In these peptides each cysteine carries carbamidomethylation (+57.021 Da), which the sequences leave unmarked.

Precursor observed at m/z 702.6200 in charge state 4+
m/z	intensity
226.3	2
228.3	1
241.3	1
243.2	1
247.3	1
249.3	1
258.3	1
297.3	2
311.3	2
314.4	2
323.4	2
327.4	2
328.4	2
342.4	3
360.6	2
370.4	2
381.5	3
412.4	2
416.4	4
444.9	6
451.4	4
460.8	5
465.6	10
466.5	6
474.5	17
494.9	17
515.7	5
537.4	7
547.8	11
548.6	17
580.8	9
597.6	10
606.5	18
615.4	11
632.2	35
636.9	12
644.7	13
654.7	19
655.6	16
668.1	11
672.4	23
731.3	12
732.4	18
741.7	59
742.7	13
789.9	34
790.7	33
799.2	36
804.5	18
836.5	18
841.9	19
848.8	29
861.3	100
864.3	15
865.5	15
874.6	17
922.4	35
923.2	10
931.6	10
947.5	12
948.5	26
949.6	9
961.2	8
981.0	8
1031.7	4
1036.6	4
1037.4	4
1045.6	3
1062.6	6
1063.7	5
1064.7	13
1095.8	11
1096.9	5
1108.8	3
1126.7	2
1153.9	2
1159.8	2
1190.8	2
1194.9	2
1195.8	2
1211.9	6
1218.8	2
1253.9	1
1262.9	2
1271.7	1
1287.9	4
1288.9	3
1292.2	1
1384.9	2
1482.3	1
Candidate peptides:
#1 QVAVRPQSVFVS(+27.99)PPPKDNNLSCALR (90%)
Modifications: formylation on S12
Formula: C122H199N37O37S
Calculated mass: 2806.4548 Da
Error: -1.4 ppm
Explained intensity: 48%
Backbone bonds with an ion: 9 of 24
Protein: SH3 and PX domain-containing protein 2A (SH3PXD2A, Q5TCZ1)
Precursor neutral mass: 2806.451 Da
Assigned peaks:
m/z 474.5: y(8)(2+) or b(9)-H2O(2+)
m/z 494.9: y(13)(3+)
m/z 537.4: b(5)-NH3
m/z 606.5: y(5) or b(11)(2+)
m/z 644.7: y(11)(2+)
m/z 732.4: y(13)-H2O(2+)
m/z 741.7: y(13)(2+)
m/z 789.9: y(14)-H2O(2+)
m/z 799.2: y(14)(2+)
m/z 804.5: y(21)(3+)
m/z 848.8: y(15)(2+)
m/z 861.3: y(23)(3+)
m/z 922.4: y(16)(2+)
m/z 947.5: y(8)
m/z 948.5: b(9)-NH3
m/z 949.6: b(9)-NH3 M+1
m/z 1062.6: y(9)
m/z 1211.9: b(11)

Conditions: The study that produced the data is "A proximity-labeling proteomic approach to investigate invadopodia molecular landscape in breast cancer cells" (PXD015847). Organism(s): Homo sapiens. BioID proximity biotinylation was used to map the in-cell neighbours of the invadopodia protein Tks5 in MDA-MB-231 breast cancer cells seeded on gelatin. Biotinylated proteins captured from cells expressing full-length Tks5-BirA*, PX-domain-deleted Tks5-BirA* (short form, not localized to invadopodia) or BirA* alone were compared by label-free quantification, with biological duplicates each injected three times. Sample details: strain: MDA-MB-231; material: cells; extract: avidin pulldown of biotinylated proteins. Protein cleavage by trypsin. The mass spectrometer was LTQ Orbitrap Velos. MS2 resolution: low (0.5 m/z tolerance).